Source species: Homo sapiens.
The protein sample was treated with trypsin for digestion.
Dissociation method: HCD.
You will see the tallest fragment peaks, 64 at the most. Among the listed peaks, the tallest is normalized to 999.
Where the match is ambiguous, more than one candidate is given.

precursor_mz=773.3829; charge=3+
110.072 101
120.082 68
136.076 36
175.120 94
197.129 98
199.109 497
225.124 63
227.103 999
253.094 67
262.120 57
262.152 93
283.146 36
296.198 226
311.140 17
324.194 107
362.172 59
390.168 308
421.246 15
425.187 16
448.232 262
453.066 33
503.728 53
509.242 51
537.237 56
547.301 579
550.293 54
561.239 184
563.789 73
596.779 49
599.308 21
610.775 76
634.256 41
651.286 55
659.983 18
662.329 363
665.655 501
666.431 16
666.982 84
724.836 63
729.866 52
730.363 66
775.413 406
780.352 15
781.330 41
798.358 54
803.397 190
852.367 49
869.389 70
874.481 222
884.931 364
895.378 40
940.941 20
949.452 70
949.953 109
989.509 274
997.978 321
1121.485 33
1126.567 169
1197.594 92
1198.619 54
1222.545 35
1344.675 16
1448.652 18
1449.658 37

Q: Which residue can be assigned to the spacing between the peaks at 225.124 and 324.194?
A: Observed 99.070, residue mass 99.068, matched to valine (V).

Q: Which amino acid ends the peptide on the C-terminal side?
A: Arginine [R].

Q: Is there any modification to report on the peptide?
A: Yes. Modification list: cyclisation to pyroglutamate on the N-terminus.

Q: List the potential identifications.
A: [Gln->pyro-Glu]-QLVPEYFNFAHDVLDVWSR
P(correct): 99%
Not ruled out: nothing close

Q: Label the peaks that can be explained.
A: 110.07 is imm. H, 120.08 is imm. F, 136.08 is imm. Y, 175.12 is y1, 197.13 is a2, 199.11 is int. PE-CO, 225.12 is b2, 227.10 is int. PE, 253.09 is int. HD, 262.12 is int. FN, 262.15 is y2, 283.15 is int. YF-CO, 296.20 is a3, 311.14 is int. YF, 324.19 is b3, 390.17 is int. PEY, 421.25 is b4, 425.19 is int. YFN, 448.23 is y3, 537.24 is int. PEYF, 547.30 is y4, 550.29 is b5, 563.79 is y9²⁺, 599.31 is y10²⁺, 662.33 is y5, 665.66 is y16³⁺, 729.87 is y12²⁺, 730.36 is y12²⁺ 13C, 775.41 is y6, 803.40 is y13²⁺, 874.48 is y7, 884.93 is y14²⁺, 940.94 is y15-NH3²⁺, 949.45 is y15²⁺, 949.95 is y15²⁺ 13C, 989.51 is y8, 997.98 is y16²⁺, 1126.57 is y9, 1344.68 is y11